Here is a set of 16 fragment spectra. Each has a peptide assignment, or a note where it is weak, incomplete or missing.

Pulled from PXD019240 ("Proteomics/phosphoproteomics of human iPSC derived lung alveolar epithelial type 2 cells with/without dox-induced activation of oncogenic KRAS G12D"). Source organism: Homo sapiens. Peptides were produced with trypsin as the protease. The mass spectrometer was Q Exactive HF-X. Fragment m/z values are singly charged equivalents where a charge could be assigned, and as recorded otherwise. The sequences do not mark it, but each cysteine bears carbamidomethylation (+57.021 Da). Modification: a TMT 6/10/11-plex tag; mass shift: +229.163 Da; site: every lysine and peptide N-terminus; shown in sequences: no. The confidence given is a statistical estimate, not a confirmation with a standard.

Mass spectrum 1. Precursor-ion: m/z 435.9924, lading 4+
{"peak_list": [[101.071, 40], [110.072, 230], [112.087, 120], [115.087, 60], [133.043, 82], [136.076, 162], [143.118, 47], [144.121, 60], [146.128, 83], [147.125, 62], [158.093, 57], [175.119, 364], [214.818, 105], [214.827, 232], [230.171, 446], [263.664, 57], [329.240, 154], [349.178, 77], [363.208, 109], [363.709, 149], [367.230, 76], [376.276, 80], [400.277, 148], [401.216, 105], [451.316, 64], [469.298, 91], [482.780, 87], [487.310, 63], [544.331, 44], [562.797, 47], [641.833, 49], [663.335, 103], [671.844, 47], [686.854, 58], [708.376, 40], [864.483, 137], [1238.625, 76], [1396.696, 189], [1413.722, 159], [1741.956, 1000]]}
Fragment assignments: imm(R-NH3) at 112.087; imm(C(cam)) at 133.043; y1-NH3 at 158.093; y1 at 175.119; intact tag at 230.171; b1 at 329.240; y6(2+) at 363.208; b2 at 400.277; y3 at 401.216; b3-H2O at 469.298; b3 at 487.310; b4 at 544.331; y6-NH3 at 708.376; y7-NH3 at 864.483
Putative peptide: VASGGCVRPARPER (prob. 0.99)

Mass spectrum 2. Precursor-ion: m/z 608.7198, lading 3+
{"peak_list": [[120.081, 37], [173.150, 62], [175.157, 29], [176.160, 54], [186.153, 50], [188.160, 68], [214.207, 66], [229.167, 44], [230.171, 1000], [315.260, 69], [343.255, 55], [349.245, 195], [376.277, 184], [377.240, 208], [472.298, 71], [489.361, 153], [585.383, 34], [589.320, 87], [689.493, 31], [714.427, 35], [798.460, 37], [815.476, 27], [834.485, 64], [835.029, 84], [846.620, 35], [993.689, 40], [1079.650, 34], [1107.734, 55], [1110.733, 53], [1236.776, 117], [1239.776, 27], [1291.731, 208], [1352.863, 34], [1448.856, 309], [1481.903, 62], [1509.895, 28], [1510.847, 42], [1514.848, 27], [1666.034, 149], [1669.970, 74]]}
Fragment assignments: intact tag at 230.171; a1 at 315.260; b1 at 343.255; y1 at 376.277; b2 at 472.298; y2 at 489.361; b3 at 585.383; b4 at 714.427; b5 at 815.476; y3 at 846.620; y5 at 1110.733; y6 at 1239.776; y7 at 1352.863; y8 at 1481.903
Putative peptide: IELETYKLK (prob. 0.99)

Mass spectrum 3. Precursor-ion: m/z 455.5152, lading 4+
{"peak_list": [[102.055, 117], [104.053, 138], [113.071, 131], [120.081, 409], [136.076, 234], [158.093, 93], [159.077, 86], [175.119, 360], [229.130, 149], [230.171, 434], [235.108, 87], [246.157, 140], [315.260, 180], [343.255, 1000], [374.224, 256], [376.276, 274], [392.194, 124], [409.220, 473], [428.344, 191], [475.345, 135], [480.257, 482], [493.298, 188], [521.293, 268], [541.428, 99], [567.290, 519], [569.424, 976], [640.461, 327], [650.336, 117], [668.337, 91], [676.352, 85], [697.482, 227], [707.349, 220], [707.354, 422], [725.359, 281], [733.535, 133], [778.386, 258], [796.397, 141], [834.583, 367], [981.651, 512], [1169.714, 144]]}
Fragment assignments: imm(E) at 102.055; imm(M) at 104.053; imm(F) at 120.081; intact tag at 230.171; b2 at 374.224; y1 at 376.276; a3 at 493.298; b3 at 521.293; b4 at 650.336; b5 at 707.354; y2 at 733.535; y3 at 834.583; y4 at 981.651; y6 at 1169.714
Putative peptide: SGFEGMFTKK (prob. 0.99)

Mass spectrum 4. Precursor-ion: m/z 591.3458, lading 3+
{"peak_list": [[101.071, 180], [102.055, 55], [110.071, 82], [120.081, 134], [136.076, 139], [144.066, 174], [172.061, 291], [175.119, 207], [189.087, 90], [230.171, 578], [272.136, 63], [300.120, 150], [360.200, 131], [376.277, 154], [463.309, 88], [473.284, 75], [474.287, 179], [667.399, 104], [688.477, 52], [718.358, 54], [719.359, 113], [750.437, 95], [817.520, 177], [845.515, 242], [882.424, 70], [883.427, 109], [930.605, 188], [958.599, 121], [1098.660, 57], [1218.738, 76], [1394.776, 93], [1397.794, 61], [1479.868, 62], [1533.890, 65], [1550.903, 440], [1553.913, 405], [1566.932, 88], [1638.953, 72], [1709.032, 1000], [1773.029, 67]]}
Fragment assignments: imm(E) at 102.055; imm(F) at 120.081; intact tag at 230.171; y1 at 376.277; y2 at 463.309; y4 at 667.399; a2 at 688.477; y5-CH4SO at 750.437; a3 at 817.520; b3 at 845.515; a4 at 930.605; b4 at 958.599; b6-CH4SO at 1098.660
Putative peptide: EKELM(ox)GFSK (prob. 0.99)

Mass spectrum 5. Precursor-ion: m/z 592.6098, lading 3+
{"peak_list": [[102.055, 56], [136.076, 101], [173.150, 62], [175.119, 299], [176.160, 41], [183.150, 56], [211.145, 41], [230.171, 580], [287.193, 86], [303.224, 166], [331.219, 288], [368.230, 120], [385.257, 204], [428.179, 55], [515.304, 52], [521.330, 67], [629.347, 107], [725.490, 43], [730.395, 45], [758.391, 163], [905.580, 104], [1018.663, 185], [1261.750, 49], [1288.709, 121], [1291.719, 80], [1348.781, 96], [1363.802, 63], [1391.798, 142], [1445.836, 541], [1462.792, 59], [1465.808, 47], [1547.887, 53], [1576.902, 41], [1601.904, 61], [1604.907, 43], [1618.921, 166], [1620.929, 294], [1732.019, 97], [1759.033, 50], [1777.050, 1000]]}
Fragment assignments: imm(E) at 102.055; imm(Y) at 136.076; y1 at 175.119; intact tag at 230.171
Putative peptide: M(ox)LTAQDMSYDEAR (prob. 0.35); or MLTAQDM(ox)SYDEAR (prob. 0.25); or something unlisted (prob. 0.40)

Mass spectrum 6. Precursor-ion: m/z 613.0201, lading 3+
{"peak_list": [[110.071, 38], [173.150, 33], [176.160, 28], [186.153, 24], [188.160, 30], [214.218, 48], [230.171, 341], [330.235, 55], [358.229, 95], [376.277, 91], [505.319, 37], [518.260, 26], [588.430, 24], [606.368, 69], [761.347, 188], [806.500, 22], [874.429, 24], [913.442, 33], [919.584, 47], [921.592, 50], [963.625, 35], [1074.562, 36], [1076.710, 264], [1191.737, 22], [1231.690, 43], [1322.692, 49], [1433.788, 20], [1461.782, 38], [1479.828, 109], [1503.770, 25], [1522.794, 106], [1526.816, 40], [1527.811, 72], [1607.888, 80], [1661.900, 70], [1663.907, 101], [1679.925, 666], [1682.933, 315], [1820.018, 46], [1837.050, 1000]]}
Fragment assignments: intact tag at 230.171; a1 at 330.235; b1 at 358.229; y1 at 376.277; y2 at 505.319; b2 at 518.260; y3 at 606.368; b4 at 761.347; b5 at 874.429; y4 at 963.625; y5 at 1076.710; y6 at 1191.737; b6 at 1231.690; a8 at 1433.788; b8 at 1461.782; y8 at 1479.828; prec at 1837.050
Putative peptide: QCQDLKTEK (prob. 0.99)

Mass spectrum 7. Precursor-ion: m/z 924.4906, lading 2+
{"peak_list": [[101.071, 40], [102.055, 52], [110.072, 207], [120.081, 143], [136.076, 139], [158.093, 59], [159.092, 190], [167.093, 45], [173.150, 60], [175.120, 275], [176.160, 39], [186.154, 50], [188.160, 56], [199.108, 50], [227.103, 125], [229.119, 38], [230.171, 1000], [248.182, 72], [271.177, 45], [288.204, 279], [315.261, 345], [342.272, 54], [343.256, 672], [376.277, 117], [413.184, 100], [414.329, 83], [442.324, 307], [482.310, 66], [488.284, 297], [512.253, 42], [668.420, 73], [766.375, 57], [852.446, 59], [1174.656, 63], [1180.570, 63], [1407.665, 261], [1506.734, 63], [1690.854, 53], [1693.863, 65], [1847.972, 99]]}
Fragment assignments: imm(E) at 102.055; imm(Y) at 136.076; y1-NH3 at 158.093; imm(W) at 159.092; y1 at 175.120; PE-CO internal at 199.108; PE internal at 227.103; VE internal at 229.119; intact tag at 230.171; y2-NH3 at 271.177; y2 at 288.204; a1 at 315.261; b1 at 343.256; PEW internal at 413.184; a2 at 414.329; b2 at 442.324; y4 at 488.284; VPEW internal at 512.253; b4 at 668.420; y6 at 766.375; y9 at 1180.570; prec at 1847.972
Putative peptide: IVPEWVEYDAEIR (prob. 0.99)

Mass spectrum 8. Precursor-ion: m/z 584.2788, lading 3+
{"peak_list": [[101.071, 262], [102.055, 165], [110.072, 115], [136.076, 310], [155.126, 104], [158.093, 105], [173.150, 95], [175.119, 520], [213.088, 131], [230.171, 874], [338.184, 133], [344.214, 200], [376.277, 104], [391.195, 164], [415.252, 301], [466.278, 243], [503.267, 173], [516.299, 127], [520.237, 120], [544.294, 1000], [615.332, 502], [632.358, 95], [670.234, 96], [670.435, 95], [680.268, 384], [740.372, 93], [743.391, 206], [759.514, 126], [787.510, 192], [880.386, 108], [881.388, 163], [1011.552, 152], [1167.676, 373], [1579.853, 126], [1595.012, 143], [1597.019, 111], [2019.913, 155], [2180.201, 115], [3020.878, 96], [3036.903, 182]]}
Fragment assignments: imm(Q) at 101.071; imm(E) at 102.055; y1-NH3 at 158.093; y1 at 175.119; intact tag at 230.171; b1 at 344.214; y3 at 391.195; b2 at 415.252; a3 at 516.299; y4 at 520.237; b3 at 544.294; b4 at 615.332; y5 at 680.268; b5 at 743.391; y7 at 880.386
Putative peptide: NAEAQQSLCESER (prob. 0.99)

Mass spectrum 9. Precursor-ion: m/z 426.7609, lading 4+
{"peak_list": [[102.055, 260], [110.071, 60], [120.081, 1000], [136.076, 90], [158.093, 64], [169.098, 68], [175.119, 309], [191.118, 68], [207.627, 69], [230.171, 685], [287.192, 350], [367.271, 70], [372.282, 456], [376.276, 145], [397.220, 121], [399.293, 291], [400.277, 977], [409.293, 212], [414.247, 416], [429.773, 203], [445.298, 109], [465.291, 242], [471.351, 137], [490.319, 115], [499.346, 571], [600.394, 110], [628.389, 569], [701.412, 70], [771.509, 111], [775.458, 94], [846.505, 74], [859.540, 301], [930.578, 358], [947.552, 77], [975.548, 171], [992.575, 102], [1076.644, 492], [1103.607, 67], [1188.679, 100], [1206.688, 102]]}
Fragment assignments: imm(E) at 102.055; imm(F) at 120.081; y1-NH3 at 158.093; PA internal at 169.098; y1 at 175.119; y4(2+) at 207.627; intact tag at 230.171; b1 at 287.192; a2 at 372.282; y4-NH3 at 397.220; b2 at 400.277; y4 at 414.247; y6(2+) at 429.773; SK internal at 445.298; y7(2+) at 465.291; a3 at 471.351; b3 at 499.346; a4 at 600.394; b4 at 628.389; y5 at 771.509; b5 at 775.458; y8 at 1076.644
Putative peptide: GIVEFASKPAAR (prob. 0.99)

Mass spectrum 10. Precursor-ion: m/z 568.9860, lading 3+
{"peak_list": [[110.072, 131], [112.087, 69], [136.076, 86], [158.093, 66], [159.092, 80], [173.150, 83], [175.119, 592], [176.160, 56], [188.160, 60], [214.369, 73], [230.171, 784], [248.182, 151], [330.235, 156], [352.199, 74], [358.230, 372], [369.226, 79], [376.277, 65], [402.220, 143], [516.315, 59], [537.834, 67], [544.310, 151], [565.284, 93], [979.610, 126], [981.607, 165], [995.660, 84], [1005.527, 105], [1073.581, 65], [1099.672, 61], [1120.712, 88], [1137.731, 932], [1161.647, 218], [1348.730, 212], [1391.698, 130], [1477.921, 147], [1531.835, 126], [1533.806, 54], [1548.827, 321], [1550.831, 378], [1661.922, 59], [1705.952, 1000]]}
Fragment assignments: imm(R-NH3) at 112.087; y1-NH3 at 158.093; imm(W) at 159.092; y1 at 175.119; intact tag at 230.171; a1 at 330.235; b1 at 358.230; a2 at 516.315; b2 at 544.310; b5 at 1099.672; y8 at 1161.647
Putative peptide: QWPTKSQTDR (prob. 0.90)

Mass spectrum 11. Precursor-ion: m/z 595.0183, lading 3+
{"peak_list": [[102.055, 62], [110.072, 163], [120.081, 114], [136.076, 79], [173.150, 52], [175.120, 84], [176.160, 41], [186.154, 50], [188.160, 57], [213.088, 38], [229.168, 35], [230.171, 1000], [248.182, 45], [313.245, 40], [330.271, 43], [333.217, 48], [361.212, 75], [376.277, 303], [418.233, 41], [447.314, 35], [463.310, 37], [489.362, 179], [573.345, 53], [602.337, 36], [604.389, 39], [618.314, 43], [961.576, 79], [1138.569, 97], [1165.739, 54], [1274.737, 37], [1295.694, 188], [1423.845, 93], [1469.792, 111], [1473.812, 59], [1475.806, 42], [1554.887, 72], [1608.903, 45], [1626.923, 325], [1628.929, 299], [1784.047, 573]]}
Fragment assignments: imm(E) at 102.055; imm(F) at 120.081; intact tag at 230.171; a1 at 333.217; b1 at 361.212; y1 at 376.277; b2 at 418.233; y2 at 489.362; y3 at 604.389; b4 at 618.314; y6 at 1165.739
Putative peptide: MGAEGKFDLK (prob. 0.99)

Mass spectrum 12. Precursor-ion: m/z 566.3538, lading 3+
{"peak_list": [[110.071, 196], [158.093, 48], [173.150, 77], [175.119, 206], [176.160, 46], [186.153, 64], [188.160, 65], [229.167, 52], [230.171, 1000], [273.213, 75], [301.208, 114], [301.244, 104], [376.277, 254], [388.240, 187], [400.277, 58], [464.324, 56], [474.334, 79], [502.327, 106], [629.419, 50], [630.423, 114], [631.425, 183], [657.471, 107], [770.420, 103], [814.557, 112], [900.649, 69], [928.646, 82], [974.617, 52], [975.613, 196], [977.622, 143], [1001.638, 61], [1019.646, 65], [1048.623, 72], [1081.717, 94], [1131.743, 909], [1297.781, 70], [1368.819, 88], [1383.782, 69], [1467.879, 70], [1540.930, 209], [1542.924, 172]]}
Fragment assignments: y1-NH3 at 158.093; y1 at 175.119; intact tag at 230.171; a1 at 301.244; b2 at 400.277; b5(2+) at 464.324; y8 at 770.420; b4 at 814.557; b7 at 1081.717; y11 at 1297.781; y12 at 1368.819
Putative peptide: VAGKLPGPGSSLR (prob. 0.99)

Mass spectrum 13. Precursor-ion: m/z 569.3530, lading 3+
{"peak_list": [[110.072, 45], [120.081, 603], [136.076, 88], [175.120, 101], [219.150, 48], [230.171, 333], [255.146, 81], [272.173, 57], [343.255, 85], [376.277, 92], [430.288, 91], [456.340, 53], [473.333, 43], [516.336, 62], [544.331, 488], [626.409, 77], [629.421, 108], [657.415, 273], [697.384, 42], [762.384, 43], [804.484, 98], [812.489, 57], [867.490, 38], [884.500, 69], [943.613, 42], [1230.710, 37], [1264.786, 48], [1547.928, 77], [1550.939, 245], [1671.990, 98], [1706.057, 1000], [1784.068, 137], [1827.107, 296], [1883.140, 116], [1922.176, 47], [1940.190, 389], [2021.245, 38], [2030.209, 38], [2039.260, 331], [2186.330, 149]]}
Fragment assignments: imm(F) at 120.081; y1 at 175.120; intact tag at 230.171; y2-NH3 at 255.146; y2 at 272.173; b7 at 1264.786; prec at 1706.057
Putative peptide: FNFVGKLLGPR (prob. 0.90)

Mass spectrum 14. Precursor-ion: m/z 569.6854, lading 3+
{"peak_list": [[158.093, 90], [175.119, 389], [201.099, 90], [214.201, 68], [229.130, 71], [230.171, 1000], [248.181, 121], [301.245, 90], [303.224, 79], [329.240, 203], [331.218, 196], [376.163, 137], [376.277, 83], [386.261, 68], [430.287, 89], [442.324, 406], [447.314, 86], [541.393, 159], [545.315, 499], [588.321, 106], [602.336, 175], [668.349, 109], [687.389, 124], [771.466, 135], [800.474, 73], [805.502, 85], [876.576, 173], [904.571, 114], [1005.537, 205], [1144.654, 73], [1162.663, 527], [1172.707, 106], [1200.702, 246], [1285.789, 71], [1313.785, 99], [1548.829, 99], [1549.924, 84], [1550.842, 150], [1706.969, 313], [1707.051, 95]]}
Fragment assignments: intact tag at 230.171; y1 at 376.277; y2-NH3 at 430.287; y2 at 447.314; b3 at 805.502; a4 at 876.576; b4 at 904.571; b8-H2O at 1313.785; prec at 1707.051
Putative peptide: MKSVIENAK (prob. 0.90)

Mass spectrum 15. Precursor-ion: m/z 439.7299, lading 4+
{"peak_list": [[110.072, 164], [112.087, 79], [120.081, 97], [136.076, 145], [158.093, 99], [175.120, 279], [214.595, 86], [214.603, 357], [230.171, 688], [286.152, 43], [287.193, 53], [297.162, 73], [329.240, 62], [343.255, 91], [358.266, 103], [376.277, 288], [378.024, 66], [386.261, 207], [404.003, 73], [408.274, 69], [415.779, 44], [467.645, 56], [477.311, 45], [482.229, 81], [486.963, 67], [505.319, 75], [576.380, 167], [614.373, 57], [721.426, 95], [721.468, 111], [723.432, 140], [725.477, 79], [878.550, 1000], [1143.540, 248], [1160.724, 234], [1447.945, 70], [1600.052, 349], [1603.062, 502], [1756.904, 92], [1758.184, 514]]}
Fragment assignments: imm(R-NH3) at 112.087; imm(F) at 120.081; imm(Y) at 136.076; y1-NH3 at 158.093; y1 at 175.120; intact tag at 230.171; b1 at 287.193; y4(2+) at 297.162; a2 at 358.266; b2 at 386.261; b4 at 614.373
Putative peptide: GVIDYDRDRFDR (prob. 0.90)

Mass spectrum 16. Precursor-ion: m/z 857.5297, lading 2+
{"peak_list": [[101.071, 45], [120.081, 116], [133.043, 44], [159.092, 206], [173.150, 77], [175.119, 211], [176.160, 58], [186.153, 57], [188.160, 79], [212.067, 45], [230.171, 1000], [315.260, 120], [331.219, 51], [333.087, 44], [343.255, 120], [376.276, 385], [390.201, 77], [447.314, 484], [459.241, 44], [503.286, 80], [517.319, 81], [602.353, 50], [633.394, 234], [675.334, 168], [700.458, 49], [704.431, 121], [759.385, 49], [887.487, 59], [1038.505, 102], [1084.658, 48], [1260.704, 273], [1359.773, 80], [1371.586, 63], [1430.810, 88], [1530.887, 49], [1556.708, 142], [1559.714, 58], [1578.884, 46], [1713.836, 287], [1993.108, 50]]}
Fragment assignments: intact tag at 230.171; b1 at 331.219; y1 at 376.276; b3 at 517.319; y4 at 700.458; y8 at 1084.658
Putative peptide: TVSLPLSSPNIK (prob. 0.90)